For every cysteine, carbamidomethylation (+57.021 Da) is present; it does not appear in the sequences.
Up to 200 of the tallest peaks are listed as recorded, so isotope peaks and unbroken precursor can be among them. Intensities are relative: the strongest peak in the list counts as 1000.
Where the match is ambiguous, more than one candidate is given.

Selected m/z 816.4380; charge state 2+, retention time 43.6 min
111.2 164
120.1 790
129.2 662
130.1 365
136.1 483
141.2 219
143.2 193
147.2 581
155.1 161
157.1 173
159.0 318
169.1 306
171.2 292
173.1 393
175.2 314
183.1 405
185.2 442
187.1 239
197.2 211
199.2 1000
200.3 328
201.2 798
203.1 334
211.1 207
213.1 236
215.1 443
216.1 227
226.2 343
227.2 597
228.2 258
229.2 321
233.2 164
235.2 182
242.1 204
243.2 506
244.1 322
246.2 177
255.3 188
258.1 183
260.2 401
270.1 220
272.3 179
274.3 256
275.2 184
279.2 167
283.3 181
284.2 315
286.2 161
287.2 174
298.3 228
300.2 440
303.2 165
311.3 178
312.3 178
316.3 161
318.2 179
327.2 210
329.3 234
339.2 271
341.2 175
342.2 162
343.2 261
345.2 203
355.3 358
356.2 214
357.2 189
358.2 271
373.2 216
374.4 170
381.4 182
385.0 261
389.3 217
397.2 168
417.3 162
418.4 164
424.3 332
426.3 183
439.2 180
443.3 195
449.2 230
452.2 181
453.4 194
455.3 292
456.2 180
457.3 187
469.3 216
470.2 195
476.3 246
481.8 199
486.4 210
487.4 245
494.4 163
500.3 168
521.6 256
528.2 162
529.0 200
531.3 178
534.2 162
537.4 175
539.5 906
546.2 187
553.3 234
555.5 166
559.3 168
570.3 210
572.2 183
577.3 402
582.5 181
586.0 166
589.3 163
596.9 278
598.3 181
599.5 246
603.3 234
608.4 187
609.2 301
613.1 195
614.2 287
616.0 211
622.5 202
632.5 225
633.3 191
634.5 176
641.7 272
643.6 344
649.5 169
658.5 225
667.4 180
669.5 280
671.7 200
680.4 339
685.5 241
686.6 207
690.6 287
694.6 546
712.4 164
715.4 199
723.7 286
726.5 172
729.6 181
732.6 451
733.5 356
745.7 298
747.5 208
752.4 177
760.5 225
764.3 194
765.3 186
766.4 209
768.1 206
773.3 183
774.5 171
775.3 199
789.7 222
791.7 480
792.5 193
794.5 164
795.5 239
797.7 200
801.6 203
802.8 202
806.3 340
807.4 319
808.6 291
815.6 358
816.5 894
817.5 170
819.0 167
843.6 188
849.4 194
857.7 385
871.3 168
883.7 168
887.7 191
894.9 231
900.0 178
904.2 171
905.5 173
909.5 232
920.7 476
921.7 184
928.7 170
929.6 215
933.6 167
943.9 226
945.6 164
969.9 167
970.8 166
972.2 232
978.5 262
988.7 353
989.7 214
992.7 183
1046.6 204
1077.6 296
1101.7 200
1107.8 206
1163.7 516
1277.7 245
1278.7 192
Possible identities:
#1 LIQNGWETITESLK (high, 99%)
Modifications: none | Formula: C73H118N18O24 | Share of listed intensity explained: 15% | Backbone bonds with an ion: 9 of 13 | Neutral mass: 1630.861 Da | Order taken from the database: G5-W6, T8-I9, E11-S12
Ion assignments: 129.2 y1-H2O, 147.2 y1, 199.2 a2, 227.2 b2, 260.2 y2, 327.2 a3, 329.3 y3-H2O, 355.3 b3, 469.3 b4, 476.3 y4, 559.3 y5-H2O, 577.3 y5, 712.4 b6, 791.7 y7, 792.5 y7 iso1, 920.7 y8, 921.7 y8 iso1, 1163.7 y10, 1277.7 y11, 1278.7 y11 iso1

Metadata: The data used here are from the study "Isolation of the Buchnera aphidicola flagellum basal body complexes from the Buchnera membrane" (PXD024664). This one is from Buchnera aphidicola str. APS (Acyrthosiphon pisum). Sample conditions: strain: APS (symbiont of Acyrthosiphon pisum); material: Buchnera cells isolated from pea aphids; host: Acyrthosiphon pisum line LSR1, 4th instar. Proteolysis was carried out with trypsin. Instrument for these spectra: Orbitrap Fusion. Fragment masses are of low resolution, good to about 0.5 m/z.